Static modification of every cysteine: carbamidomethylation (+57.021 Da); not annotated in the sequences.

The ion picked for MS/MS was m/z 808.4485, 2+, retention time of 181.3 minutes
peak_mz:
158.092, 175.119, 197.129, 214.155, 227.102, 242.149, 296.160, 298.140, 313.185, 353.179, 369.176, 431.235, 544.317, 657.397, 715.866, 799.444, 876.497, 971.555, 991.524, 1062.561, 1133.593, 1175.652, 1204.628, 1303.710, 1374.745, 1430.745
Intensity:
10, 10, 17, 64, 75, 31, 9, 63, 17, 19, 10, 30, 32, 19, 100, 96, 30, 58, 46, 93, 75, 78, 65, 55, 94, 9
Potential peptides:
* QLAGAGFSNLLLQQR	0.99
Elemental formula: C71H118N22O21
Theoretical neutral mass: 1614.8842 Da
Precursor error: -1.1 ppm
Intensity explained: 52%
Source protein: Cell division protein (PP_5090, Q88CU0)
Residues: 214-228
Taxon: Pseudomonas putida
Order not shown by the fragments: Q1-L2, G4-A5, G6-F7, S8-L10
Interpreted peaks: [(175.119, "y1"), (431.235, "y3"), (544.317, "y4"), (657.397, "y5"), (971.555, "y8"), (1175.652, "y10"), (1303.710, "y12"), (1374.745, "y13"), (242.149, "b2"), (313.185, "b3"), (158.092, "y1-NH3"), (296.160, "b3-NH3"), (353.179, "b4-NH3"), (214.155, "a2"), (799.444, "precursor-H2O++")]

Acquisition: Taxonomy: Pseudomonas putida KT2440. Cells grown in M9 glucose + casamino acids to mid-log (OD580 ~1.0); whole-cell proteome trypsin digested; label-free LC-MS/MS on Agilent 1200 nanoLC with LTQ Orbitrap XL; MaxQuant/Perseus quantification. Recorded for this sample: strain: PaW85 (KT2440 isogenic); material: whole cells; genotype: truA deletion; medium: M9 glucose + casamino acids; time: mid-log phase. The peptides result from digestion with trypsin. These spectra were measured on LTQ Orbitrap XL.